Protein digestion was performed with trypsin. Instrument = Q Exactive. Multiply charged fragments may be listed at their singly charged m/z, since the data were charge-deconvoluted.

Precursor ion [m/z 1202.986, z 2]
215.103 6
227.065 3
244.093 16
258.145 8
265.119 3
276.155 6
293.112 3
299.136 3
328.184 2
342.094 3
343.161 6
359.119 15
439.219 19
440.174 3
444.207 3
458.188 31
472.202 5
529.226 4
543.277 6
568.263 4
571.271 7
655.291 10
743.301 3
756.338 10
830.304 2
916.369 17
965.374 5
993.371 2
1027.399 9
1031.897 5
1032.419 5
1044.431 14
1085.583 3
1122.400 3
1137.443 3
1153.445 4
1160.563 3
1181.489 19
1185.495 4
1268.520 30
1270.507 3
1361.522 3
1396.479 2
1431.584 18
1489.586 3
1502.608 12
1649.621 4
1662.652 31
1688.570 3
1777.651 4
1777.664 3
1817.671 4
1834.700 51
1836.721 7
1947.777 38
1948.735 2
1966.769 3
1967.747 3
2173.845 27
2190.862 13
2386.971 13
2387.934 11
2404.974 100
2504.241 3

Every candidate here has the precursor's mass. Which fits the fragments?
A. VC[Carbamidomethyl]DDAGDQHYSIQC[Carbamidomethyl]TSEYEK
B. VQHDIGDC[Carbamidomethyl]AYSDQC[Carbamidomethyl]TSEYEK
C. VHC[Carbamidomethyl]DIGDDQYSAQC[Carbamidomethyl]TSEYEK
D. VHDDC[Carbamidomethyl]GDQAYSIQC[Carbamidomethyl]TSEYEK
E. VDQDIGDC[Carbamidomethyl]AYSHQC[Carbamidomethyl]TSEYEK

E, i.e. VDQDIGDC[Carbamidomethyl]AYSHQC[Carbamidomethyl]TSEYEK. The matched b and y ions number 12 for A, 12 for B, 12 for C, 13 for D and 27 for E.

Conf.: 0.99
Labelled peaks: y2 at 276.155, y3 at 439.219, y4 at 568.263, y5 at 655.291, y6 at 756.338, y7 at 916.369, y8 at 1044.431, y9 at 1181.489, y10 at 1268.520, y11 at 1431.584, y12 at 1502.608, y13 at 1662.652, y14 at 1777.664, y15 at 1834.700, y16 at 1947.777, y17 2+ at 1031.897, y18 at 2190.862, y19 2+ at 1153.445, b2 at 215.103, b3 at 343.161, b4 at 458.188, b5 at 571.271, b10 at 1137.443, b12 at 1361.522, b13 at 1489.586, b14 at 1649.621, b17 at 1966.769, y2-H2O at 258.145, y8-NH3 at 1027.399, y12-NH3 2+ at 743.301, y15-NH3 at 1817.671, y16-H2O 2+ at 965.374, y18-NH3 at 2173.845, b4-H2O at 440.174, b17-H2O at 1948.735, a5 at 543.277, parent at 2404.974, int. DQ at 244.093, int. EY-CO at 265.119, int. EY at 293.112, int. DQD at 359.119, int. DQDI at 472.202